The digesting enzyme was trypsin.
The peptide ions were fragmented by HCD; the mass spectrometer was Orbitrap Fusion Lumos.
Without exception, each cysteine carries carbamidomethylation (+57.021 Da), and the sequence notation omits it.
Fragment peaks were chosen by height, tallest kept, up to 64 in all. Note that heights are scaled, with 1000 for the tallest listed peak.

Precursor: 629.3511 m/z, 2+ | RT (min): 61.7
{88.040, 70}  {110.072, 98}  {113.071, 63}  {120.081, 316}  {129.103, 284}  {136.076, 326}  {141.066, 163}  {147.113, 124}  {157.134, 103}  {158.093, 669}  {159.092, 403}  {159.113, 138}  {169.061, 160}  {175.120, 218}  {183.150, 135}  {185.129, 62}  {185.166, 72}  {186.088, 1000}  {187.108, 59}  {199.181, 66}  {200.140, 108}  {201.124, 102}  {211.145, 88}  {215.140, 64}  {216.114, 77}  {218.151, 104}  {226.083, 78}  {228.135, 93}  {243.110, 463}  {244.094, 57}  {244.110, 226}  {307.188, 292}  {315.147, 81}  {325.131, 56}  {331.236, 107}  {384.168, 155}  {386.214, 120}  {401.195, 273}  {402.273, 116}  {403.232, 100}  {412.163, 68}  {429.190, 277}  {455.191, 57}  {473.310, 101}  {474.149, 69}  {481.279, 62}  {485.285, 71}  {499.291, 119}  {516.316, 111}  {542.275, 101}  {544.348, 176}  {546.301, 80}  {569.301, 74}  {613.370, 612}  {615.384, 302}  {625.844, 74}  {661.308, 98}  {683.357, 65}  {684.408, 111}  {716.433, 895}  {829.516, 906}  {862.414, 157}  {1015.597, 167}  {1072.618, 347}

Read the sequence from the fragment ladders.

The precursor sits at m/z 629.3511 with charge 2+, so the neutral mass is 1256.688 Da.

y ions in order from the C-terminus, measured from water plus a proton (19.018):
y1 147.113: +128.095 = K
y2 218.151: +71.038 = A
y3 331.236: +113.085 = L/I
y4 402.273: +71.037 = A
y5 473.310: +71.037 = A
y6 544.348: +71.038 = A
y7 615.384: +71.036 = A
y8 716.433: +101.049 = T
y9 829.516: +113.083 = L/I
y10 1015.597: +186.081 = W
y11 1072.618: +57.021 = G
From the last y ion to the intact peptide (MH+): 185.08 = a gap that could be A + N, or G + Q

Stepping through the b ions from the N-terminus, beginning from a proton (1.007):
b2 186.088: +185.081 = a gap that could be A + N, or G + Q
b3 243.110: +57.022 = G
b4 429.190: +186.080 = W
b5 542.275: +113.085 = L/I

These singly charged ions give only part of the sequence: (185.081 Da)GWLTAAAALAK. Leu and Ile weigh the same, so both are written L.

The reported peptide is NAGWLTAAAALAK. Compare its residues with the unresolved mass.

185.081: NA, 185.080 by calculation
Total: 1256.688 Da calculated, 1256.688 Da from the precursor.

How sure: confident, 99%
Explained peaks: y1-H2O 129.10, y1 147.11, internal AL-CO 157.13, a2 158.09, immonium W 159.09, b2-NH3 169.06, internal AL 185.13, b2 186.09, y2-H2O 200.14, y2-NH3 201.12, internal LT 215.14, internal GW-CO 216.11, y2 218.15, b3-NH3 226.08, b3 243.11, internal GW 244.11, internal AGW 315.15, y3 331.24, a4 401.20, y4 402.27, b4-NH3 412.16, b4 429.19, y5 473.31, b5 542.28, y6 544.35, y7 615.38, y8 716.43, y9 829.52, y10 1015.60, y11 1072.62